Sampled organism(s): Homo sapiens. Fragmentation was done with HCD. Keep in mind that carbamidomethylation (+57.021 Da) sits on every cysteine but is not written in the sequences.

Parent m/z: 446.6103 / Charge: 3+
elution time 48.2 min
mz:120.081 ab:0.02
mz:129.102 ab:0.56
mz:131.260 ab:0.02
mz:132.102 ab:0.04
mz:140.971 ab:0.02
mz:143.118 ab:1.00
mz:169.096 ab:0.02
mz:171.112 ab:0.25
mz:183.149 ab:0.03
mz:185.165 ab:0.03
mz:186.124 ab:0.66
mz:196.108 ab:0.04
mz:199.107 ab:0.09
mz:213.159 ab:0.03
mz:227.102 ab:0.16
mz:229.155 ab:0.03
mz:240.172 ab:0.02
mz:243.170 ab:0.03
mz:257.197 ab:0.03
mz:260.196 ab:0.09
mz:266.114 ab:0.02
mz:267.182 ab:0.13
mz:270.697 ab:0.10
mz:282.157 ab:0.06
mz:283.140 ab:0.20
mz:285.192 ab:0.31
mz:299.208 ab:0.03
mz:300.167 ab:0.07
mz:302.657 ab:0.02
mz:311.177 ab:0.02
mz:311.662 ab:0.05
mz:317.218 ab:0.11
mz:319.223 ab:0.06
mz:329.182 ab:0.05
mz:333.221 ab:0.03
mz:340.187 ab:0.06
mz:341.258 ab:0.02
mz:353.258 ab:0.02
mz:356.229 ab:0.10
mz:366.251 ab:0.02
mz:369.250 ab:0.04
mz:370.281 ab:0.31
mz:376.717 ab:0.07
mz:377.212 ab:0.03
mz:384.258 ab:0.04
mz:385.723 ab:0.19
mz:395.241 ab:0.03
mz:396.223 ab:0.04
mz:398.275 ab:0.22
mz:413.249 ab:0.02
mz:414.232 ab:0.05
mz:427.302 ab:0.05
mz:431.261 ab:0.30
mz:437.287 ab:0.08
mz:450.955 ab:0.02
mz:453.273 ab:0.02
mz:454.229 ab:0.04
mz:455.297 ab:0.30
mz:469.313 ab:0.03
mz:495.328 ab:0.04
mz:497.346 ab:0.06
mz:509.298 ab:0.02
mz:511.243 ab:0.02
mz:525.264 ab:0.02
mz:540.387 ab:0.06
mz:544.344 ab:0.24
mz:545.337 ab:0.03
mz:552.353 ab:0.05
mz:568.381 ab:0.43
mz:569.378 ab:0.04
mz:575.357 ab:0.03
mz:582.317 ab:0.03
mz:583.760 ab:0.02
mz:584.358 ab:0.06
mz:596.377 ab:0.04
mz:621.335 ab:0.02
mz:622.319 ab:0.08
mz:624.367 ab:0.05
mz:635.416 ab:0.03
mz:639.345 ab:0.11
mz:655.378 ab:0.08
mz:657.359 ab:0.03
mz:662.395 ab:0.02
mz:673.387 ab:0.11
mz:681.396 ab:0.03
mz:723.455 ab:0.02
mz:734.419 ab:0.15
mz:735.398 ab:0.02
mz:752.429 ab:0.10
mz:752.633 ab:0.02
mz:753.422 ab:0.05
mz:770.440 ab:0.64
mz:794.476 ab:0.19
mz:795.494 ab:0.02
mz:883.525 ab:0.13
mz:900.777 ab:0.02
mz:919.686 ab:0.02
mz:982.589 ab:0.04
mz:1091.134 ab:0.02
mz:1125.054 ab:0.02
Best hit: AVGKVIPELNGKL [0.99]
Formula: C61H108N16O17 | Calculated mass: 1336.8078 Da | Share of listed intensity explained: 69% | Backbone bonds with an ion: 10 of 12 | Protein: Glyceraldehyde-3-phosphate dehydrogenase (GAPDH, P04406) | Taxon: Homo sapiens | Neutral mass: 1336.809 Da | Residues the ladder does not order: A1-V2, G3-K4
Interpreted peaks: 143.118 -> a(2)+ | 186.124 -> internal GK | 770.440 -> y(7)+ | 568.381 -> b(6)+ | 285.192 -> internal VGK | 431.261 -> y(4)+ | 455.297 -> b(5)+ | 171.112 -> b(2)+ | 544.344 -> y(5)+ | 398.275 -> internal GKVI | 385.723 -> y(7)++ | 794.476 -> b(8)+ | 227.102 -> internal PE | 883.525 -> y(8)+ | 673.387 -> y(6)+ | 639.345 -> internal PELNGK | 317.218 -> y(3)+ | 356.229 -> b(4)+ | 752.429 -> y(7)-H2O+ | 260.196 -> y(2)+ | 199.107 -> internal PE-CO | 437.287 -> b(5)-H2O+ | 655.378 -> y(6)-H2O+ | 300.167 -> internal NGK | 376.717 -> y(7)-H2O++ | 340.187 -> internal IPE | 540.387 -> a(6)+ | 584.358 -> y(11)++ | 414.232 -> y(4)-NH3+ | 427.302 -> a(5)+ | 454.229 -> internal PELN | 384.258 -> internal VGKV | 982.589 -> y(9)+ | 132.102 -> y(1)+ | 333.221 -> b(7)++ | 299.208 -> y(3)-H2O+ | 575.357 -> y(11)-H2O++ | 213.159 -> internal VI | 185.165 -> internal VI-CO | 243.170 -> y(2)-NH3+ | 377.212 -> y(7)-NH3++ | 453.273 -> internal IPEL | 413.249 -> y(4)-H2O+